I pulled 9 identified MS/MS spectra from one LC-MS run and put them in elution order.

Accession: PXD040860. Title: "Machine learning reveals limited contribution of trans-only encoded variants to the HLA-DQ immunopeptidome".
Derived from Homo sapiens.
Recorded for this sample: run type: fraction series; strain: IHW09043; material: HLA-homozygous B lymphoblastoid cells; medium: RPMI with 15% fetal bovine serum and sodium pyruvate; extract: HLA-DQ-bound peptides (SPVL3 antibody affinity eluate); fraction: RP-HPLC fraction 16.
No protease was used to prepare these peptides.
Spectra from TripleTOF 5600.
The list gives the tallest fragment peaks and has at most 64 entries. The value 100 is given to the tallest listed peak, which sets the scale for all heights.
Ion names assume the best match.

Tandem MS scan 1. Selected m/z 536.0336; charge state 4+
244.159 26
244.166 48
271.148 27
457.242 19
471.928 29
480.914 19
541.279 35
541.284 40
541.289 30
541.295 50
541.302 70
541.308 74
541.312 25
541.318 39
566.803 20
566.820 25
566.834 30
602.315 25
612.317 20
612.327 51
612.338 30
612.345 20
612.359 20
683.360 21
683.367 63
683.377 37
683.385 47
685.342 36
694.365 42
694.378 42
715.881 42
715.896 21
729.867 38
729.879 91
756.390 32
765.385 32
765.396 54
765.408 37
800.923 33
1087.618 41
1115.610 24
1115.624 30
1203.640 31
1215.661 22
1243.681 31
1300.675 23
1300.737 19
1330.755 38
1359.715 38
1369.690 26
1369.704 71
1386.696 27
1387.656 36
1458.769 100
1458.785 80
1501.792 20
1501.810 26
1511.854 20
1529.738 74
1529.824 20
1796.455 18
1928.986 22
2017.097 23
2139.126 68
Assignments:
ion	m/z
y2	244.166
y5^2	271.148
y5	541.295
y6	612.338
y7	683.377
b15-18^2	685.342
b15^2	694.365
b16^2	729.879
b17-18^2	756.390
b17^2	765.396
b18^2	800.923
a12	1087.618
b12	1115.610
a13	1215.661
b13	1243.681
b14	1300.675
b15-18	1369.704
b16	1458.769
a17	1501.810
b17	1529.824
Proposed sequence: GPPRPSRGPAAAQGSAAAPAEPK
Chance of being right: 90%
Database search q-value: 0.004

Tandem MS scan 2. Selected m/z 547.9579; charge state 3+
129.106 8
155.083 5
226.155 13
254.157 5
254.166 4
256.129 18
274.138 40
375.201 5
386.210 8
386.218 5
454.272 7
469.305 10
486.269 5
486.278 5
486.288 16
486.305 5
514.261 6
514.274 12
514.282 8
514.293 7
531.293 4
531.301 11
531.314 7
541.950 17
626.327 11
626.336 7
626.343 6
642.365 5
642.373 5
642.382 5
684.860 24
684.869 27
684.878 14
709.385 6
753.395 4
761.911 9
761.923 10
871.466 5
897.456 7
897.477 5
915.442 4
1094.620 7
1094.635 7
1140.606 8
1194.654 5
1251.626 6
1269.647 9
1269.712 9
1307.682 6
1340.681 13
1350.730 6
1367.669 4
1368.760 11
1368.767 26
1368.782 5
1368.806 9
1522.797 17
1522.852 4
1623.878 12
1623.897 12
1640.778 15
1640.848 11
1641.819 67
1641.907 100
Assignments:
ion	m/z
b2	254.157
y3-18	256.129
y3	274.138
b6^2	386.210
int. PKEV	454.272
int. PPYK	486.269
a4	486.278
b4	514.274
prec-18^3	541.950
b11-18^2	626.327
b5	642.373
b12^2	684.869
y7-18	709.385
b6-18	753.395
b14^2	761.911
y9	871.466
b8-18	897.456
b8	915.442
b10	1140.606
b11-18	1251.626
b11	1269.647
b12-18	1350.730
b12	1368.760
b14	1522.797
Proposed sequence: RPPYKEGSPKEVPGT
Chance of being right: 99%
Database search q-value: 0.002

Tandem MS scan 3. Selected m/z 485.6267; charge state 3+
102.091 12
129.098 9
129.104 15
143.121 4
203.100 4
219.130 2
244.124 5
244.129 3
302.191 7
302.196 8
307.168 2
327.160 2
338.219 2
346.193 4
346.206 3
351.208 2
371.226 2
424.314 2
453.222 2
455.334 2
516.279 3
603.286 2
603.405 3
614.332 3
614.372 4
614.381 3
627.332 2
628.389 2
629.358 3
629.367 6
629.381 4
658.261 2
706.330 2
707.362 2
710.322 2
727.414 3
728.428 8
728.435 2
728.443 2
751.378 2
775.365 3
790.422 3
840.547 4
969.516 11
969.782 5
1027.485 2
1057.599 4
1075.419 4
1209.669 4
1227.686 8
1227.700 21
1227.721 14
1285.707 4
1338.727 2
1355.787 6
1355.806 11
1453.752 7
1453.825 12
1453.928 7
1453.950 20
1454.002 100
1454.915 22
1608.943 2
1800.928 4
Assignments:
ion	m/z
y2	244.129
y5	516.279
y6	629.358
y7	728.428
y11	1057.599
y13-18	1209.669
y13	1227.700
y14	1355.806
Proposed sequence: VKGIGSGKVLKSGPQ
Chance of being right: 90%
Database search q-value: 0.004

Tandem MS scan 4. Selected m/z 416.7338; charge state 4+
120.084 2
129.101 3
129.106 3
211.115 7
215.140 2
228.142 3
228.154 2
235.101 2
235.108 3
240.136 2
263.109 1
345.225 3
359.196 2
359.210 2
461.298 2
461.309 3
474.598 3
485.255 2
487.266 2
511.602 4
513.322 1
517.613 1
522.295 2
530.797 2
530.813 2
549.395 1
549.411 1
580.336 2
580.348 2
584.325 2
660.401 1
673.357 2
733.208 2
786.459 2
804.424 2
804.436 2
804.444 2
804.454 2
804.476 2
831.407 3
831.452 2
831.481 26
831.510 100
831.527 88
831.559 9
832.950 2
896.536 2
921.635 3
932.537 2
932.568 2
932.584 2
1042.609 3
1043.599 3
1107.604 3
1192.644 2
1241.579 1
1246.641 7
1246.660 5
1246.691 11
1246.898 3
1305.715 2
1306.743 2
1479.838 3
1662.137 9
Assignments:
ion	m/z
y1-18	129.101
a2	215.140
y4	461.309
y13^3	474.598
y14^3	517.613
y10-17^2	522.295
y10^2	530.813
y11^2	580.348
y6	660.401
y8-18	786.459
y8	804.454
y9	932.537
y10-18	1042.609
y10-17	1043.599
y12	1306.743
Proposed sequence: IEDFVQKGSAQSVKK
Chance of being right: 90%
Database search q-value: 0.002

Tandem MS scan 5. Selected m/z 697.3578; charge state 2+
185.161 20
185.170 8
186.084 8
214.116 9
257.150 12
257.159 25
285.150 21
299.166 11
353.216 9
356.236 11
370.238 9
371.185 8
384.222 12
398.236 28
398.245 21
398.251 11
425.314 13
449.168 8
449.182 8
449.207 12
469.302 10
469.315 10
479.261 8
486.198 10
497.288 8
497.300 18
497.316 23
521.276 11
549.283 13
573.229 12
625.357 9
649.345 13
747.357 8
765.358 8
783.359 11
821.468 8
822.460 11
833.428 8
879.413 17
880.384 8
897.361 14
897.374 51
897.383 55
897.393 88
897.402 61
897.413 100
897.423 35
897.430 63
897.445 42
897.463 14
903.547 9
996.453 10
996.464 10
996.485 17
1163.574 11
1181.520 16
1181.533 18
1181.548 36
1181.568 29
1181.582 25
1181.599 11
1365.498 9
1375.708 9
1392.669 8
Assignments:
ion	m/z
a2	185.161
int. GGA	186.084
int. VGG	214.116
b5	398.236
y8^2	449.207
a6	469.315
y4	486.198
b6	497.316
int. PVQSH	549.283
y5	573.229
b9	821.468
y8-18	879.413
y8-17	880.384
y8	897.402
y9	996.485
y12-18	1163.574
y12	1181.548
Proposed sequence: LVGGAVPVQSHSEN
Chance of being right: 90%
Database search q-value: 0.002

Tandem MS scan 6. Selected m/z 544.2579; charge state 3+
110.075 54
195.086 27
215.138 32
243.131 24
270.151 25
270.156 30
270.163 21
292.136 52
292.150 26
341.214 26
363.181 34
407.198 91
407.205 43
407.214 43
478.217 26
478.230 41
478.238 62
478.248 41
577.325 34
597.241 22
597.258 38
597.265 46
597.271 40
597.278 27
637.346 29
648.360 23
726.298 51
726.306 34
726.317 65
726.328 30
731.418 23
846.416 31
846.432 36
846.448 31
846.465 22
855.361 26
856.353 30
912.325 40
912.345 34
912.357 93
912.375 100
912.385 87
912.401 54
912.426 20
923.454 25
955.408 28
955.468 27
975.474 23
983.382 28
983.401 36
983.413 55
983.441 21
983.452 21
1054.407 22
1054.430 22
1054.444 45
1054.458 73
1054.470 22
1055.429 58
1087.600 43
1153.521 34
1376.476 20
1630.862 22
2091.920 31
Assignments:
ion	m/z
b2	270.156
y3-18	292.136
int. APGH	363.181
y4	407.205
y5	478.238
y6	577.325
b5	597.265
y7	648.360
b6	726.306
b7	855.361
b8	912.375
a9	955.408
b9	983.401
b10	1054.444
b11	1153.521
Proposed sequence: [Acetyl]-ARPDDEEGAAVAPGHP
Chance of being right: 90%
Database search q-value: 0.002

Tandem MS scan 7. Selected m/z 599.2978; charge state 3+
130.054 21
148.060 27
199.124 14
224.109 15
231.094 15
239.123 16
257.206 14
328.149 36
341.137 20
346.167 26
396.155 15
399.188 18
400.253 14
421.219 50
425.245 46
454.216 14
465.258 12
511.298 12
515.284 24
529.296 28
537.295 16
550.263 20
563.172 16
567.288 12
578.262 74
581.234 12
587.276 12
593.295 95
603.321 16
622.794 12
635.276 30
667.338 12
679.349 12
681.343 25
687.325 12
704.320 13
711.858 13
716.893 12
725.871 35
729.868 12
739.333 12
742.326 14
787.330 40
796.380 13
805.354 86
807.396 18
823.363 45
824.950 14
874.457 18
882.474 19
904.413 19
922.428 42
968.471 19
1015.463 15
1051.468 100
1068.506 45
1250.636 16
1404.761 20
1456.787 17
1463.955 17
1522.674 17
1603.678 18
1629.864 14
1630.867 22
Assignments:
ion	m/z
y1-18	130.054
y1	148.060
y2-18	231.094
y3-18	328.149
y3	346.167
y4-18	399.188
int. KTVA	400.253
y10-17^2	529.296
a5	550.263
b5	578.262
prec-18^3	593.295
b6	635.276
b13-18^2	681.343
b7-18	704.320
b14^2	725.871
b8-18	805.354
b8	823.363
y8	874.457
b9-18	904.413
b9	922.428
b10	1051.468
b16-18	1630.867
Proposed sequence: [Gln->pyro-Glu]-QVTHEGSTVEKTVAPTE
Chance of being right: 90%
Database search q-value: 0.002

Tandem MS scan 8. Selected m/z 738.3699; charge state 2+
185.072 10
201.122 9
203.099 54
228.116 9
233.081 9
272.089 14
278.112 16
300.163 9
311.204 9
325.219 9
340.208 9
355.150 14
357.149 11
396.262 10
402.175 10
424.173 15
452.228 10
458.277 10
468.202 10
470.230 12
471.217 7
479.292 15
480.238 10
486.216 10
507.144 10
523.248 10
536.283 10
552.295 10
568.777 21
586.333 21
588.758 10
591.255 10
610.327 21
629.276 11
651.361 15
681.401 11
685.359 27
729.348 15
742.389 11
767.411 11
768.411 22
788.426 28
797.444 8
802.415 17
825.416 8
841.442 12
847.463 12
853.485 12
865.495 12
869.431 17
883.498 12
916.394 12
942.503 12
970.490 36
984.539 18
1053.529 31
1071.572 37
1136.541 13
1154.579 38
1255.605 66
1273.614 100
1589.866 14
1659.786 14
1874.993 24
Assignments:
ion	m/z
y2	203.099
b3-18	272.089
int. PVKA	396.262
b5-18	468.202
b5	486.216
b11^2	536.283
b7	685.359
prec-18^2	729.348
b8	742.389
b9	841.442
a10	942.503
b10	970.490
b11-18	1053.529
b11	1071.572
b12-18	1154.579
b13-18	1255.605
b13	1273.614
Proposed sequence: DSSPVKAGVETTTPS
Chance of being right: 90%
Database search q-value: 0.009

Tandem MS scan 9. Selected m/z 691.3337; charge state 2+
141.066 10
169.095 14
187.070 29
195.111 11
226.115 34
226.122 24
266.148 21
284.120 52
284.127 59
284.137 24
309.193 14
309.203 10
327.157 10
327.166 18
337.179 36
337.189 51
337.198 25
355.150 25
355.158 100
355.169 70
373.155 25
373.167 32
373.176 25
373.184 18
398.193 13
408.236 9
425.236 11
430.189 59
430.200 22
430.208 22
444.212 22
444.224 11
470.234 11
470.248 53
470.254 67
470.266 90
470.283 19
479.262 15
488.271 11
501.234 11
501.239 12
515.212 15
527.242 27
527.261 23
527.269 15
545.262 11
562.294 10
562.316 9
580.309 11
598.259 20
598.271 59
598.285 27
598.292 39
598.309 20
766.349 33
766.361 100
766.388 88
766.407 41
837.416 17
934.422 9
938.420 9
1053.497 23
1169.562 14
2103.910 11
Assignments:
ion	m/z
y2-18	187.070
int. PAG	226.122
int. APP	266.148
b3-18	284.127
int. APPA	337.189
b4-18	355.158
int. PAGE	355.169
b4	373.176
y5	430.189
b5	444.212
y6	501.234
b6-18	527.242
b6	545.262
b7-18	598.285
y9	766.388
y10	837.416
Proposed sequence: [Acetyl]-SATAATAPPAAPAGEG
Chance of being right: 90%
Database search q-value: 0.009